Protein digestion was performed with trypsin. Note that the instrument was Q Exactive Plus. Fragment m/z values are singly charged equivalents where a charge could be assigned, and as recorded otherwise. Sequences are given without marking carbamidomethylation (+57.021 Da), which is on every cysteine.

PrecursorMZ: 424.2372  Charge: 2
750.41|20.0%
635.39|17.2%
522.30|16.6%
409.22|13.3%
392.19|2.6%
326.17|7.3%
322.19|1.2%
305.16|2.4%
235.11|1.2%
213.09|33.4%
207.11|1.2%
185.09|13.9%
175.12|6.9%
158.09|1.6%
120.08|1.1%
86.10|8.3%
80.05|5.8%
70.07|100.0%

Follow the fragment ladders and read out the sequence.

Precursor (2+) at m/z 424.2372: neutral mass 846.460 Da.

y ladder from the C-terminus, baseline water + proton = 19.018:
y1 175.12: +156.10 = R
y2 322.19: +147.07 = F
y3 409.22: +87.03 = S
y4 522.30: +113.08 = L/I
y5 635.39: +113.09 = L/I
y6 750.41: +115.02 = D
MH+ - last y ion: 97.06 = P

Start at 1.007 (a proton) and follow the b series from the N-terminus:
b2 213.09: +212.08 = possibly D + P
b3 326.17: +113.08 = L/I

We match the spectrum to PDIISFR, calculated mass 846.460 Da. The masses do not tell L from I, so that choice is not read from the ladders.

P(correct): 0.99
Ion assignments:
70.07	immonium P
86.10	immonium L/I
120.08	immonium F
158.09	y1-NH3
175.12	y1
185.09	a2
207.11	int. SF-CO
213.09	b2
235.11	int. SF
305.16	y2-NH3
322.19	y2
326.17	b3
392.19	y3-NH3
409.22	y3
522.30	y4
635.39	y5
750.41	y6